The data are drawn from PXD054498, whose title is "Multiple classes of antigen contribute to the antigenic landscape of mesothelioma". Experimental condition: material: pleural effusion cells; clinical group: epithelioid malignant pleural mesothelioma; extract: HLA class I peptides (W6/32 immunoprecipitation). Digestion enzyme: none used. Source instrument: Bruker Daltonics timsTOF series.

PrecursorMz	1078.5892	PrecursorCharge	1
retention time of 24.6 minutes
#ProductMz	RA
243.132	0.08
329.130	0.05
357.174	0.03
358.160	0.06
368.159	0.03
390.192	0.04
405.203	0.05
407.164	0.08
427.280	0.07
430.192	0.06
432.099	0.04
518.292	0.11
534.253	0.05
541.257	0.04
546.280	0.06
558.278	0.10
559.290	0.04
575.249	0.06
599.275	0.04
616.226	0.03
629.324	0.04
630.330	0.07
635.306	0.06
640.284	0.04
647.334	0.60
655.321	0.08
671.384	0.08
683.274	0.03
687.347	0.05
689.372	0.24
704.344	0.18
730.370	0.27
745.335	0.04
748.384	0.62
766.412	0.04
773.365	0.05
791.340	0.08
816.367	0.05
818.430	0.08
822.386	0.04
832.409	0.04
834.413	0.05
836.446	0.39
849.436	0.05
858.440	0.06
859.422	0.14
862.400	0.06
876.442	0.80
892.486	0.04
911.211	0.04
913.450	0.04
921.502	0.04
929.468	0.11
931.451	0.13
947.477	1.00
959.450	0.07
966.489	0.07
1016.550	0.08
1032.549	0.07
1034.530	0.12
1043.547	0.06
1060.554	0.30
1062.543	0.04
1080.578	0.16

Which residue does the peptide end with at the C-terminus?
L/I (leucine or isoleucine).

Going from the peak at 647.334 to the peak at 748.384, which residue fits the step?
Gap: 101.050 | Match: threonine (T) | Residue mass: 101.048

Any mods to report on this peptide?
None to report.

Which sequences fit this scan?
1. IEFKETQAL	0.90

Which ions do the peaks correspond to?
{"947.48": "b8", "876.44": "b7", "748.38": "b6", "647.33": "b5", "836.45": "y7", "1060.55": "parent-H2O", "730.37": "b6-H2O", "689.37": "y6", "859.42": "b7-NH3", "518.29": "b4", "929.47": "b8-H2O", "818.43": "y7-H2O", "243.13": "b2", "858.44": "b7-H2O", "430.19": "ETQA internal", "534.25": "EFKE internal", "629.32": "b5-H2O"}

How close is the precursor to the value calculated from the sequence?
The deviation from the calculated m/z of 1078.5779 is +10.5 ppm.

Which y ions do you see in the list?
y6 and y7.

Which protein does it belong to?
Eukaryotic initiation factor 4A-II (EIF4A2, Q14240), residues 97 to 105.

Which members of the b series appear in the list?
b2, b4, b5, b6, b7 and b8.